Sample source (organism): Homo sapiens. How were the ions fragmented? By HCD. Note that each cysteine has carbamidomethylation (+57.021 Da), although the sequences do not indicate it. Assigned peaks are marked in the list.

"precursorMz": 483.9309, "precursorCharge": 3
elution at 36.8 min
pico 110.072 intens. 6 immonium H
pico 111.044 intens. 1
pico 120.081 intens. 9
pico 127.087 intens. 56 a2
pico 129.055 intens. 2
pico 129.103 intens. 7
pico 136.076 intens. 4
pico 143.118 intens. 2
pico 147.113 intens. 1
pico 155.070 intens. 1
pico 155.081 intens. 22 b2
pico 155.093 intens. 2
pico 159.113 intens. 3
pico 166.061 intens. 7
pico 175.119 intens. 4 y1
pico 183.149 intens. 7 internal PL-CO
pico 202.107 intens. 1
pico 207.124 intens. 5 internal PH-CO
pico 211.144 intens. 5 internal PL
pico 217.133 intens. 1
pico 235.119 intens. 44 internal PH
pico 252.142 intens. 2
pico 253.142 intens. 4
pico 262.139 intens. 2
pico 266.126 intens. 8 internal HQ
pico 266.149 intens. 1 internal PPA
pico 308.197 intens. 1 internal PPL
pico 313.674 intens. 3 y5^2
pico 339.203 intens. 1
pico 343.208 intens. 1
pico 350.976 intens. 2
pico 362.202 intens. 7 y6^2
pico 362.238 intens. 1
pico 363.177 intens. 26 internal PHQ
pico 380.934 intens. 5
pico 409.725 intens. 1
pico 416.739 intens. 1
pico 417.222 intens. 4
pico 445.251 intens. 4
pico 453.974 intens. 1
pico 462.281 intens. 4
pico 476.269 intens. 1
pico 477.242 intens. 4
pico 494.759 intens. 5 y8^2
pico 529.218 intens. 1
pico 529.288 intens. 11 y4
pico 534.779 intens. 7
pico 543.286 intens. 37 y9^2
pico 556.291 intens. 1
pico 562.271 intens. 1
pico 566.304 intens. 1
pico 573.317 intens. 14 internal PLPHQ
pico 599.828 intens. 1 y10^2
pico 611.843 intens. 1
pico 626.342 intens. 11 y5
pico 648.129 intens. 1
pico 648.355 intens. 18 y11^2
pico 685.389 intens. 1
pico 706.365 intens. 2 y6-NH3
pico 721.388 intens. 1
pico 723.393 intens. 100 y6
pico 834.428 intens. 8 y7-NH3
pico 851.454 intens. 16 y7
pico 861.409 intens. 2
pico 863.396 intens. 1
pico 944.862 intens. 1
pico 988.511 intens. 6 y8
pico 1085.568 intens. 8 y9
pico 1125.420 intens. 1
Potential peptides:
- GPPLPHQPPPAWR	near certain, 99%
Modifications: none | Molecular formula: C69H100N20O15 | Protein: SH2 domain-containing protein 2A (SH2D2A, Q9NP31) | Species: Homo sapiens | Precursor neutral mass: 1448.771 Da | Residues whose order the peaks leave open: G1-P2, P10-W12